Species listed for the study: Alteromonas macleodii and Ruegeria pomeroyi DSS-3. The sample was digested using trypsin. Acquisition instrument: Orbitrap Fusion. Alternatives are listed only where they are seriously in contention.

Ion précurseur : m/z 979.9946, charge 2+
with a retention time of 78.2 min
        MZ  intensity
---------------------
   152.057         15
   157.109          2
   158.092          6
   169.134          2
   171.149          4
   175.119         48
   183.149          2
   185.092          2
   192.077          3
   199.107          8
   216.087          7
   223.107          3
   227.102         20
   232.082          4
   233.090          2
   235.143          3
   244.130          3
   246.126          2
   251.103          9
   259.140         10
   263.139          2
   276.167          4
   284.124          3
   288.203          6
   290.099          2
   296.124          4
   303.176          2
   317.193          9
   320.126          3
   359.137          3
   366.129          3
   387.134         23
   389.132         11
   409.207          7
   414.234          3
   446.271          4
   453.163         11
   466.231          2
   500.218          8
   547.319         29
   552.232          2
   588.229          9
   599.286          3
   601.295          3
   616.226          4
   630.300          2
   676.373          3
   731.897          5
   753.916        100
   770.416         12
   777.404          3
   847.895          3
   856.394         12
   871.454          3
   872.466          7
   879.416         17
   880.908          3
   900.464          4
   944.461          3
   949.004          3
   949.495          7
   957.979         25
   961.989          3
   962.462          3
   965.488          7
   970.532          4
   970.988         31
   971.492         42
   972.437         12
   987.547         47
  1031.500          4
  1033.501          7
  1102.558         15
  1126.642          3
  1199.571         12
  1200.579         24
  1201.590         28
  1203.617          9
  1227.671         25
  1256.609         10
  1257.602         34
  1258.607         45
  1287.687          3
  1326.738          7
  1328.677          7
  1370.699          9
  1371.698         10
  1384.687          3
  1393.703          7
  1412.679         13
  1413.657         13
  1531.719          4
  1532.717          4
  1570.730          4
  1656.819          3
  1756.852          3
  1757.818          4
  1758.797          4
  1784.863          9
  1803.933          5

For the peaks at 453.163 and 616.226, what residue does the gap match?
Between the peaks lies a gap of 163.063, matching tyrosine (Y), for which the residue mass is 163.063.

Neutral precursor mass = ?
Subtract 1.00728 from the m/z and multiply the result by 2: 1957.975 Da.

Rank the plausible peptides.
1) YSSDYVTRPLTETGITR: 0.99

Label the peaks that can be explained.
157.109 y1-H2O, 158.092 y1-NH3, 175.119 y1, 223.107 a2, 233.090 b2-H2O, 235.143 int(YV-CO), 251.103 b2, 259.140 y2-NH3, 263.139 int(YV), 276.167 y2, 290.099 int(SSD), 320.126 b3-H2O, 366.129 int(SDY), 446.271 y4, 453.163 b4, 547.319 y5, 588.229 a5, 616.226 b5, 676.373 y6, 753.916 y13 2+, 777.404 y7, 970.532 y9-NH3, 970.988 precursor-H2O 2+, 971.492 precursor-NH3 2+, 972.437 b8, 987.547 y9, 1227.671 y11-NH3, 1326.738 y12-NH3, 1412.679 b12, 1570.730 b14, 1784.863 b16

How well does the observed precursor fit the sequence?
The expected m/z is 979.9945, making the error +0.1 ppm.

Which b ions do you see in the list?
b2, b4, b5, b8, b12, b14 and b16.

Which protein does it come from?
HTH-type transcriptional regulator MetR (metR, Q5LP37, Ruegeria pomeroyi), residues 252 to 268.